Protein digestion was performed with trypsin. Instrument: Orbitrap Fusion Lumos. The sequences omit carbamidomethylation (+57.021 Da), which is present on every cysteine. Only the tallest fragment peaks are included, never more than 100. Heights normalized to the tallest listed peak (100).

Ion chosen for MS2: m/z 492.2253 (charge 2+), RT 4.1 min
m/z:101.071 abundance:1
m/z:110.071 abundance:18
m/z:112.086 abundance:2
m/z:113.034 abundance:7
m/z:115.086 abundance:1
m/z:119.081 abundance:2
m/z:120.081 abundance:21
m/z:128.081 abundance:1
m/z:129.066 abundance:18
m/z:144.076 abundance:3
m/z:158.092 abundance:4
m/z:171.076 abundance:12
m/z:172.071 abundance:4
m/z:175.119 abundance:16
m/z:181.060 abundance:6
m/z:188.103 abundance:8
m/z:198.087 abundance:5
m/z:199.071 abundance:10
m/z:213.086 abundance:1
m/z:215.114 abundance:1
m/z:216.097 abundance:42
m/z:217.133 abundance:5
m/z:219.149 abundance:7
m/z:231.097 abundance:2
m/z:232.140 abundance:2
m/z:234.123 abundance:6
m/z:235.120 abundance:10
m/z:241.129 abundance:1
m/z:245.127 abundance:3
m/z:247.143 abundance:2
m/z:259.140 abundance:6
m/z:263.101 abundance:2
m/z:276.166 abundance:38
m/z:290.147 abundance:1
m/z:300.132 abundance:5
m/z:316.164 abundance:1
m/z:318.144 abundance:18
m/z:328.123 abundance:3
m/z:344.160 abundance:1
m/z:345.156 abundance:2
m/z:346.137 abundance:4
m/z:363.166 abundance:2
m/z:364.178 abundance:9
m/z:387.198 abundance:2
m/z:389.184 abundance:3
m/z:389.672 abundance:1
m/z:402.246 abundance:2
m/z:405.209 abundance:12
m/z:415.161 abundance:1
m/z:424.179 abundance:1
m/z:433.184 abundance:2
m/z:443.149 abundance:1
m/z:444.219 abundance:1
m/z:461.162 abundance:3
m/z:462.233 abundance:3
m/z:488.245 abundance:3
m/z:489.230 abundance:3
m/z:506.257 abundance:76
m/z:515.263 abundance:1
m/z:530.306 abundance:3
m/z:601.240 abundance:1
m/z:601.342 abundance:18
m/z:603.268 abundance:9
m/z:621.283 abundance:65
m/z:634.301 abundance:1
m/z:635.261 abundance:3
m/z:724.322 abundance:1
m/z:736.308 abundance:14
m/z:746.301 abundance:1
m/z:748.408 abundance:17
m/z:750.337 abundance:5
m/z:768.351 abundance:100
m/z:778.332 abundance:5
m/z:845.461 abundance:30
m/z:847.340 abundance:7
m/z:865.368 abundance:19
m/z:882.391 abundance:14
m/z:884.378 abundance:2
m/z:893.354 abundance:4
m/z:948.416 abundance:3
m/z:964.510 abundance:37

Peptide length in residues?
Peptide length = 8 residues.

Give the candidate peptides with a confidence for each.
1. TNFDTETR (0.99)

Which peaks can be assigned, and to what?
175.12 y1, 276.17 y2, 405.21 y3, 506.26 y4, 621.28 y5, 768.35 y6, 882.39 y7, 216.10 b2, 363.17 b3, 158.09 y1-NH3, 259.14 y2-NH3, 387.20 y3-H2O, 488.25 y4-H2O, 489.23 y4-NH3, 603.27 y5-H2O, 750.34 y6-H2O, 865.37 y7-NH3, 433.18 y7-NH3++, 198.09 b2-H2O, 199.07 b2-NH3, 345.16 b3-H2O, 346.14 b3-NH3, 461.16 b4-NH3, 188.10 a2, 213.09 int TE-H2O, 231.10 int TE, 263.10 int FD, 112.09 Imm-R-NH3, 120.08 Imm-F

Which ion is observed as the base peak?
m/z 768.351 is y6: the last 6 residues (FDTETR), charge 1+.

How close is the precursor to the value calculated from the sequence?
Calculation gives m/z 492.2251, hence an error of +0.5 ppm.

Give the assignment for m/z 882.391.
m/z 882.391 is assigned as y7, that is, the last 7 residues (NFDTETR), charge 1+.

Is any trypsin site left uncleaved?
None were missed.